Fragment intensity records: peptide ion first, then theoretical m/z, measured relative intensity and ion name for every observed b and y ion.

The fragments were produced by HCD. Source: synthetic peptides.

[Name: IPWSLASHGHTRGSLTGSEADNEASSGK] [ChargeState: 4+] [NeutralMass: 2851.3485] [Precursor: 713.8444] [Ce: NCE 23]
# mass/charge;norm. int. [%];assignment
147.113;3.8;y_1
204.134;8.5;y_2
211.144;27.5;b_2
291.166;13.3;y_3
346.664;4.4;y_7++
378.198;20.8;y_4
397.223;4.7;b_3
439.696;9.3;y_9++
449.235;31.4;y_5
496.588;4.2;b_14+++
567.966;6.2;b_16+++
578.278;26.9;y_6
586.973;8.1;b_17+++
589.610;3.5;y_18+++
615.983;23.5;b_18+++
654.303;5.1;y_20+++
658.998;80.3;b_19+++
682.677;44.0;b_20+++
692.321;38.3;y_7
721.019;26.8;b_21+++
759.033;19.1;b_22+++
790.374;10.6;y_24+++
800.921;8.8;b_15++
802.047;15.6;b_23+++
807.348;74.3;y_8
819.385;49.0;y_25+++
825.726;5.7;b_24+++
851.445;14.9;b_16++
878.385;64.3;y_9
879.955;11.1;b_17++
881.411;100.0;y_26+++
883.911;7.1;y_18++
913.762;88.1;y_27+++
923.471;12.4;b_18++
980.951;8.2;y_20++
987.993;34.6;b_19++
1007.428;12.3;y_10
1023.511;13.5;b_20++
1081.025;7.4;b_21++
1094.460;5.1;y_11
1138.046;4.3;b_22++
1151.481;6.0;y_12
1202.568;4.9;b_23++

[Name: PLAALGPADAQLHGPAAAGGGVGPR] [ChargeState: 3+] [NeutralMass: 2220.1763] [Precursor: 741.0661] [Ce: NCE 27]
# mass/charge;norm. int. [%];assignment
175.119;0.8;y_1
211.144;32.9;b_2
272.172;0.5;y_2
282.181;39.8;b_3
329.193;2.1;y_3
353.218;52.8;b_4
428.262;0.4;y_4
455.249;0.8;y_11++
466.302;24.7;b_5
483.759;0.8;y_12++
485.283;0.6;y_5
523.324;11.6;b_6
542.305;1.2;y_6
552.289;7.2;y_13++
599.326;4.0;y_7
608.831;1.6;y_14++
628.343;3.4;b_13++
656.854;2.9;b_14++
670.363;4.0;y_8
672.860;1.2;y_15++
691.414;0.4;b_8
705.380;0.8;b_15++
708.379;11.1;y_16++
740.899;6.4;b_16++
741.400;100.0;y_9
765.892;3.6;y_17++
776.418;0.5;b_17++
801.411;2.0;y_18++
806.441;2.0;b_9
812.437;0.8;y_10
849.937;48.1;y_19++
877.478;0.8;b_10
878.448;98.2;y_20++
909.490;12.1;y_11
934.990;30.9;y_21++
966.512;20.4;y_12
970.508;18.3;y_22++
975.513;0.6;b_23++
1005.536;1.3;b_11
1006.027;32.3;y_23++
1062.569;3.7;y_24++
1103.570;9.3;y_13
1118.620;1.0;b_12
1216.655;2.0;y_14
1344.713;0.6;y_15
1415.750;0.5;y_16

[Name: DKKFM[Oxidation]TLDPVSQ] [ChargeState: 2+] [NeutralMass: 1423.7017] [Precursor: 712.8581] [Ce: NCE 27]
# mass/charge;norm. int. [%];assignment
147.076;27.8;y_1
234.108;100.0;y_2
244.129;4.5;b_2
333.177;1.8;y_3
372.224;3.7;b_3
430.230;63.9;y_4
440.733;0.9;b_7++
498.247;6.8;b_8++
519.293;3.7;b_4
545.257;9.9;y_5
546.773;4.3;b_9++
596.308;24.8;b_10++
639.824;17.0;b_11++
655.345;4.5;y_11++
658.341;1.7;y_6
666.328;6.4;b_5
759.388;2.6;y_7
767.376;2.9;b_6
880.460;12.4;b_7
906.424;0.9;y_8
995.487;49.6;b_8
1053.492;1.2;y_9
1092.539;1.2;b_9
1181.587;1.7;y_10
1191.608;29.2;b_10
1278.640;6.0;b_11

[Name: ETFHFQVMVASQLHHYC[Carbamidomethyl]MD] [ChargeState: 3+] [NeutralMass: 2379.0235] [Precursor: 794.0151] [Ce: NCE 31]
# mass/charge;norm. int. [%];assignment
134.045;7.2;y_1
231.098;12.4;b_2
265.085;20.4;y_2
425.116;14.5;y_3
445.214;16.6;b_7++
510.734;11.0;b_8++
515.225;19.5;b_4
560.268;15.8;b_9++
725.238;42.1;y_5
790.352;52.2;b_6
862.297;32.1;y_6
889.420;100.0;b_7
896.933;20.9;b_15++
975.381;14.1;y_7
1020.461;60.0;b_8
1058.480;23.2;b_17++
1119.529;25.1;b_9
1190.472;42.1;y_9
1261.509;36.0;y_10
1360.577;16.5;y_11

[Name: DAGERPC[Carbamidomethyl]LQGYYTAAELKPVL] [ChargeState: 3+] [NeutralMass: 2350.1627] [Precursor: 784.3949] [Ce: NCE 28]
# mass/charge;norm. int. [%];assignment
132.102;33.4;y_1
187.071;22.4;b_2
244.093;14.3;b_3
265.122;19.2;b_5++
328.223;93.8;y_3
456.318;63.7;y_4
514.235;26.1;b_9++
529.237;32.8;b_5
542.746;88.9;b_10++
569.402;42.5;y_5
624.277;76.4;b_11++
698.445;41.7;y_6
705.809;48.5;b_12++
756.333;47.3;b_13++
769.482;100.0;y_7
791.851;22.4;b_14++
840.519;55.3;y_8
899.404;33.1;b_8
941.567;69.3;y_9
1027.463;54.1;b_9
1054.546;15.3;y_18++
1084.484;68.1;b_10
1104.630;36.8;y_10
1110.541;24.9;b_20++
1247.547;52.4;b_11

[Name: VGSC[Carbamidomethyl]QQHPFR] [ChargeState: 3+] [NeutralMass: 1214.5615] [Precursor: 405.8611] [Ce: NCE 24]
# mass/charge;norm. int. [%];assignment
157.097;6.4;b_2
175.119;9.8;y_1
210.124;1.7;y_3++
278.653;0.6;y_4++
322.187;0.7;y_2
406.712;1.7;y_6++
419.240;26.4;y_3
486.727;11.1;y_7++
521.232;0.7;b_9++
530.243;24.7;y_8++
532.218;0.6;b_5
556.299;24.5;y_4
558.754;100.0;y_9++
684.358;5.2;y_5
812.416;4.2;y_6
972.447;0.8;y_7

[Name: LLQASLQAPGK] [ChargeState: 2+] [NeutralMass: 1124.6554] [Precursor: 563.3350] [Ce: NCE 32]
# mass/charge;norm. int. [%];assignment
147.113;41.3;y_1
204.134;10.7;y_2
227.175;60.1;b_2
301.187;100.0;y_3
355.234;18.2;b_3
372.224;45.1;y_4
500.283;22.1;y_5
613.367;20.0;y_6
700.399;55.5;y_7
771.436;86.2;y_8
899.495;62.9;y_9